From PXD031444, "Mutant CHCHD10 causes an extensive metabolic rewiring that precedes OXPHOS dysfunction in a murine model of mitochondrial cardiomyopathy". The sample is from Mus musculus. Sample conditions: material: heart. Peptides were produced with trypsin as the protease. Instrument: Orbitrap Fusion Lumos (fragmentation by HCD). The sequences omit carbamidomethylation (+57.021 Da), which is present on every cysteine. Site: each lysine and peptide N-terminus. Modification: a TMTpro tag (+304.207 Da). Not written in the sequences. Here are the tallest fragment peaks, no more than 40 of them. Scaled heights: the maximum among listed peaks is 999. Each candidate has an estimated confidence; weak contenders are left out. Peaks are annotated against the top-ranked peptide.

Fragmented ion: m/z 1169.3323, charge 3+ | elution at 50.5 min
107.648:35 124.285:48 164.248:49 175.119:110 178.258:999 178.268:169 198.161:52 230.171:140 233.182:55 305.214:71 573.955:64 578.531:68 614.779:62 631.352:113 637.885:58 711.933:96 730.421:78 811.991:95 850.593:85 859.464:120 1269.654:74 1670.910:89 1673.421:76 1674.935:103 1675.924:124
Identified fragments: 175.119: y1 +R | 631.352: y7 | 730.421: y8 +V | 859.464: y9 +E | 1670.910: y13 | 850.593: b2 +IK | 711.933: b7^2 | 811.991: b9^2 +IS | 1269.654: y21-NH3^2 | 305.214: intact tag
Suggested sequence: IKTTQQNISNVSYKEEVGAGTAVR - fairly high, 90%
Calculated mass: 3504.9722 Da
Source protein: Nebulette (Nebl, B7ZCI2)
Precursor neutral mass: 3504.975 Da
Residues the ladder does not order: I1-K2, T3-N7, I8-S9, N10-V11, S12-E15, G18-V23